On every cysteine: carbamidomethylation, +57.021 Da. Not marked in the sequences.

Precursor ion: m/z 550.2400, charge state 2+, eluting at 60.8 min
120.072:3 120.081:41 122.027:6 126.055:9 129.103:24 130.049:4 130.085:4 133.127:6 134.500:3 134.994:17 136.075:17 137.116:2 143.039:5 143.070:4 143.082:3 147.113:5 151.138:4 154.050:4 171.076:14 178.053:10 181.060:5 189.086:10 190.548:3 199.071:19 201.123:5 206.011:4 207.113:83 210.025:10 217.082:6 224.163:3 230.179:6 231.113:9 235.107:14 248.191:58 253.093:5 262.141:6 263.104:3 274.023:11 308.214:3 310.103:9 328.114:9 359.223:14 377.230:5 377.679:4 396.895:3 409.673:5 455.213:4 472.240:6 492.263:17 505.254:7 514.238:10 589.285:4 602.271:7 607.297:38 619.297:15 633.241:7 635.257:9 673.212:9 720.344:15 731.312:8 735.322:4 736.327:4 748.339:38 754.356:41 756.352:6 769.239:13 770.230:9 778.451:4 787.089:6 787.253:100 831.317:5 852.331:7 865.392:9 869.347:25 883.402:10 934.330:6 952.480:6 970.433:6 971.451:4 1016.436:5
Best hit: ESEFDDEPK[Label:2H(4)]
Confidence in the match: 99%
Precursor mass error: -0.1 ppm | Intensity explained: 32% | Bonds covered: 8 of 8 | Residues whose order the peaks leave open: none
Peak annotations: 151.14: y1 | 248.19: y2 | 377.23: y3 | 492.26: y4 | 607.30: y5 | 754.36: y6 | 377.68: y6^2+ | 883.40: y7 | 970.43: y8 | 217.08: b2 | 133.13: y1-H2O | 230.18: y2-H2O | 359.22: y3-H2O | 589.29: y5-H2O | 865.39: y7-H2O | 199.07: b2-H2O | 328.11: b3-H2O | 189.09: a2 | 120.08: imm. F

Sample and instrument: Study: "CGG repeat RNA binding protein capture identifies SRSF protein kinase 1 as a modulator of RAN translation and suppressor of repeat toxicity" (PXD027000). The sample is from Homo sapiens. Experimental condition: strain: HEK293T; material: cells; extract: FLAG pull-down of PP7-tagged RNA. Cleavage enzyme: trypsin. Instrument = Orbitrap Fusion; fragmentation = HCD.